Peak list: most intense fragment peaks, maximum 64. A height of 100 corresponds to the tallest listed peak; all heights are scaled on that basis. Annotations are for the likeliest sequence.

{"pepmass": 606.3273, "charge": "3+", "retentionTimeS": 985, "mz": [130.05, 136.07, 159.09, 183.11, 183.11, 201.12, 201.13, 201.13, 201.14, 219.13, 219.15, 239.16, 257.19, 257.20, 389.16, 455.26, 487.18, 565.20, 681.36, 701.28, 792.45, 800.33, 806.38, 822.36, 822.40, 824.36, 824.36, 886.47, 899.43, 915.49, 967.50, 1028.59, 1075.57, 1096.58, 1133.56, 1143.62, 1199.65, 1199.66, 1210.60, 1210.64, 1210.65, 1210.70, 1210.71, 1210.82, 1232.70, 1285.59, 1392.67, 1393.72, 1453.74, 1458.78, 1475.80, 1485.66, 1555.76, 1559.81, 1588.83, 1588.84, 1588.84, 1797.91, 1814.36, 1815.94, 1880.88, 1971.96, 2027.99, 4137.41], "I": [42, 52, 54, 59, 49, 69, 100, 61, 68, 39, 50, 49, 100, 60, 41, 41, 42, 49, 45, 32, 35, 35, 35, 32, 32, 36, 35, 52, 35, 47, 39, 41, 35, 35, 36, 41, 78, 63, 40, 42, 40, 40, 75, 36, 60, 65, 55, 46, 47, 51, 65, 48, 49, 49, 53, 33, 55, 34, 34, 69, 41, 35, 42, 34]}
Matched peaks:
915.49	y8
1028.59	y9 +L
1232.70	y11 +GF
681.36	y12++ +E
1475.80	y13 +N
1588.84	y14 +L
1458.78	y13-NH3
1453.74	b13-NH3
201.12	a2
Likeliest peptide: EVLNEGFLVHKGFKEA (0.90)
Formula: C84H129N21O24 | Calculated mass: 1815.9519 Da | Precursor error: +4.5 ppm | Backbone bonds with an ion: 6 of 15 | From protein: Beta-1,4-glucuronyltransferase 1 (B4GAT1, O43505) | Observed mass: 1815.960 Da | Residues the ladder does not order: E1-V2, G6-F7, V9-A16

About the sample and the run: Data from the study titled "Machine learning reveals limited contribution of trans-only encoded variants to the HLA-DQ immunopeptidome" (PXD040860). Organism(s): Homo sapiens. The sample: run type: fraction series; strain: IHW09013; material: HLA-homozygous B lymphoblastoid cells; medium: RPMI with 15% fetal bovine serum and sodium pyruvate; extract: HLA-DQ-bound peptides (SPVL3 antibody affinity eluate); fraction: RP-HPLC fraction 21. Protease: none. Spectrometer: TripleTOF 5600.